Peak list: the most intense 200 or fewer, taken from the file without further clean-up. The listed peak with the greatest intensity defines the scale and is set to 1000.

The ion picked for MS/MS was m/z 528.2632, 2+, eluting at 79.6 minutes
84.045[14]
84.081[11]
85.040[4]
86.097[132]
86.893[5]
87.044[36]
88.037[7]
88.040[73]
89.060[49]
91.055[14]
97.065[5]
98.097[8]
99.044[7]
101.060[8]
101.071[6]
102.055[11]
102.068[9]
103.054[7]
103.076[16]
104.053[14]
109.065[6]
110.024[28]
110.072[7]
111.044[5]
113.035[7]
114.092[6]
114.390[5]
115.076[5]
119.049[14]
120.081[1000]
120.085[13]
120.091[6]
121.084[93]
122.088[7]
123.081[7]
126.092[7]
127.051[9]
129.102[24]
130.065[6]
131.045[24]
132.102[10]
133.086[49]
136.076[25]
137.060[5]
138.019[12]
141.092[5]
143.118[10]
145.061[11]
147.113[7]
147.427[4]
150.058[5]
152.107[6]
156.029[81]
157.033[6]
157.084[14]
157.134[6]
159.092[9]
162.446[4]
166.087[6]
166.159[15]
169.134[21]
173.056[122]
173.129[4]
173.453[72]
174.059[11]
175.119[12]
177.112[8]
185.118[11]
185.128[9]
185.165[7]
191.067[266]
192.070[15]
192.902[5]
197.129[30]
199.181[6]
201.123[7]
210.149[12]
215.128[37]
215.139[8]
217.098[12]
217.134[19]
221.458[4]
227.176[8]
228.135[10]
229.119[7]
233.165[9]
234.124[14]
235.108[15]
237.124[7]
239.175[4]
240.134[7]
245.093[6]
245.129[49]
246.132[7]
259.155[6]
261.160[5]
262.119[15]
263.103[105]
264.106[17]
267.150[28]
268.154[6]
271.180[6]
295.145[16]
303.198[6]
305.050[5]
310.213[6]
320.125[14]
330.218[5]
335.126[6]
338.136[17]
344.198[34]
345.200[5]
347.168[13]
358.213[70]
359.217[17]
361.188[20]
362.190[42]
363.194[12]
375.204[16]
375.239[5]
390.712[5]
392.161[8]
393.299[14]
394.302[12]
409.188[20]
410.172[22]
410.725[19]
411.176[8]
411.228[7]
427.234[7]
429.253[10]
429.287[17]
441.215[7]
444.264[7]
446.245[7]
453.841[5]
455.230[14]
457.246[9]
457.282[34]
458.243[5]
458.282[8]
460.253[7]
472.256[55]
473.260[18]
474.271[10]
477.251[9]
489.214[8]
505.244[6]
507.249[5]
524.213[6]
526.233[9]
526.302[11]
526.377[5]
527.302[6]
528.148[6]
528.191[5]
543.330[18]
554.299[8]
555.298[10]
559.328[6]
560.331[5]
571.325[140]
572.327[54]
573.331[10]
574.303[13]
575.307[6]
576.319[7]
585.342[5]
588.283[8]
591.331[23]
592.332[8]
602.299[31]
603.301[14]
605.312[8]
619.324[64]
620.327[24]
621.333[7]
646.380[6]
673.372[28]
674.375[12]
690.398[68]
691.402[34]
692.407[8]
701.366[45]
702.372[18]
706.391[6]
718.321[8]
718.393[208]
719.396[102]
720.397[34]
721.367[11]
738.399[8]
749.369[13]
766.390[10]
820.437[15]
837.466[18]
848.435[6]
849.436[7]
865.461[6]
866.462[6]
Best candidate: VPFLNFFDG (about even, 50%); alternatively VPFINFFDG (about even, 50%)
The I/L forms fit the peaks equally well.
Marked peaks for the leading candidate:
y2: 191.067
y3: 338.136
b2: 197.129
b3: 344.198
b4: 457.282
b5: 571.325
b6: 718.393
b7: 865.461
y2-H2O: 173.056
y3-H2O: 320.125
b5-NH3: 554.299
b6-NH3: 701.366
b7-NH3: 848.435
a2: 169.134
a4: 429.287
a5: 543.330
a6: 690.398
a7: 837.466
PF-CO internal: 217.134
LN internal: 228.135
FL-CO internal: 233.165
NF-CO internal: 234.124
FD-CO internal: 235.108
PF internal: 245.129
FL internal: 261.160
NF internal: 262.119
FD internal: 263.103
FF-CO internal: 267.150
FF internal: 295.145
PFL internal: 358.213
FLN internal: 375.204
NFF internal: 409.188
FFD internal: 410.172
PFLN internal: 472.256
NFFD internal: 524.213
PFLNF internal: 619.324
PFLNFF internal: 766.390
imm L/I: 86.097
imm D: 88.040
imm F: 120.081
imm F M+1: 121.084
imm F M+2: 122.088
y2-H2O M+1: 174.059
y2 M+1: 192.070
PF internal M+1: 246.132
FD internal M+1: 264.106
FF-CO internal M+1: 268.154
b3 M+1: 345.200
PFL internal M+1: 359.217
FFD internal M+1: 411.176
b4 M+1: 458.282
PFLN internal M+1: 473.260
b5 M+1: 572.327
b5 M+2: 573.331
PFLNF internal M+1: 620.327
PFLNF internal M+2: 621.333
a6 M+1: 691.402
a6 M+2: 692.407
b6-NH3 M+1: 702.372
b6 M+1: 719.396
b6 M+2: 720.397
b7 M+1: 866.462

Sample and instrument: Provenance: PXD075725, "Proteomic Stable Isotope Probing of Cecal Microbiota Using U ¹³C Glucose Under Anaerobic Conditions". The sample: organism: mouse cecal microbiota; treatment: 100% U-13C glucose labelling; medium: deoxygenated M9 medium with 0.3 g/L sodium thioglycolate; setting: anaerobic incubation. Peptides were generated by digestion with trypsin. Acquired on Orbitrap Fusion Lumos with HCD.